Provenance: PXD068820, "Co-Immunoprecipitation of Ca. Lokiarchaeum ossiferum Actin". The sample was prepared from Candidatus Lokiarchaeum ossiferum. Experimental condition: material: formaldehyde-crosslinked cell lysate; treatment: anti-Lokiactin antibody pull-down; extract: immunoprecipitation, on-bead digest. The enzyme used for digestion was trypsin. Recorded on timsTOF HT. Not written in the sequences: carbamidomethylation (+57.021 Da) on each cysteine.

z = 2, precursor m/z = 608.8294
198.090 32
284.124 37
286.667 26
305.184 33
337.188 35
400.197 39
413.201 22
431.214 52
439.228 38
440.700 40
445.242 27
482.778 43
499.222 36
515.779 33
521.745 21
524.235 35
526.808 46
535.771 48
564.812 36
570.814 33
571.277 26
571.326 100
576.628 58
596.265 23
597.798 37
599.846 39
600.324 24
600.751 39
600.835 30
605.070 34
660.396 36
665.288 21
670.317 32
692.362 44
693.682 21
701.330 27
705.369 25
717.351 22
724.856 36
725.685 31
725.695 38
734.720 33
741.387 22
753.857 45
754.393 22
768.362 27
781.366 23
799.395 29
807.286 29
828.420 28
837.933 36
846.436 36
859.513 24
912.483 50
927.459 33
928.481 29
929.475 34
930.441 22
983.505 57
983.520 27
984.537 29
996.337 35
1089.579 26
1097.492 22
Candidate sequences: {"LREGDEVIASK": "95%"}
Mods: none | Molecular formula: C51H89N15O19 | Intensity explained: 17% | Bond coverage: 5 of 10 | Species: Candidatus Lokiarchaeum
Fragment assignments: y3 305.18; b5 571.28; b7 799.40; b7^2 400.20; b8 912.48; b9 983.52; b10^2 535.77; y9-H2O 929.48; y9-NH3 930.44; b4-NH3 439.23; precursor-NH3^2 600.32